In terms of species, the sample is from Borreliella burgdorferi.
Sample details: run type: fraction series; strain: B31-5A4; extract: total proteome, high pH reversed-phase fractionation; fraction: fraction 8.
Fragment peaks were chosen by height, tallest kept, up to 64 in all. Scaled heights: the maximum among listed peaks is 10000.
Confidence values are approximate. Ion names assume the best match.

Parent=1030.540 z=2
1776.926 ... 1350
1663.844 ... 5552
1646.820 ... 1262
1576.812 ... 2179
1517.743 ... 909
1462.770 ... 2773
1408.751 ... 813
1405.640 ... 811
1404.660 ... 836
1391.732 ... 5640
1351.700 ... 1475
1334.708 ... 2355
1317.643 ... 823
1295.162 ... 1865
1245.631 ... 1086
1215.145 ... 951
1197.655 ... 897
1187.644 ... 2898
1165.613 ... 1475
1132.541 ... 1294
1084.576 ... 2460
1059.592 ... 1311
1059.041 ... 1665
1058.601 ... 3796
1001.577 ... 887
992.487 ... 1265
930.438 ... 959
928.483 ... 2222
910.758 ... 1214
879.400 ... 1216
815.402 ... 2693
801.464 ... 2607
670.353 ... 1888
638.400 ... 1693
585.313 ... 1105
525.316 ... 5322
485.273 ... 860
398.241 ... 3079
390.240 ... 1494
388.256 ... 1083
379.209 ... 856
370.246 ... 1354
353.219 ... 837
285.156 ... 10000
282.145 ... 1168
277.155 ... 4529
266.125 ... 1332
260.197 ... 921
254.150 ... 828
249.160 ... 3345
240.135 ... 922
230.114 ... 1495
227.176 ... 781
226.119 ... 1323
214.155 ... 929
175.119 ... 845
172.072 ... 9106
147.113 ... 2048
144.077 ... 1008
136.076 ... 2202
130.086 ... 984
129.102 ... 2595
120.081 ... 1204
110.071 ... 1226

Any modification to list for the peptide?
Yes, namely acetylation on the N-terminus.

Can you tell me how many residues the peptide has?
18 residues in total.

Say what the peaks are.
147.113 = y1, 260.197 = y2, 388.256 = y3, 525.316 = y4, 638.400 = y5, 801.464 = y6, 1001.577 = y8, 1058.601 = y9, 1187.644 = y10, 1334.708 = y11, 1391.732 = y12, 1462.770 = y13, 1576.812 = y14, 1663.844 = y15, 1776.926 = y16, 129.102 = y1-H2O, 130.086 = y1-NH3, 370.246 = y3-H2O, 1646.820 = y15-NH3, 227.176 = internal II, 249.160 = internal IY-CO, 266.125 = internal HQ, 277.155 = internal IY, 379.209 = internal IHQ, 390.240 = internal IYI, 110.071 = imm(H), 120.081 = imm(F), 136.076 = imm(Y), 1059.592 = y9 M+1

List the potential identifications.
* [Acetyl]-QIISNAGFEGSIYIHQIK (confidence 0.99)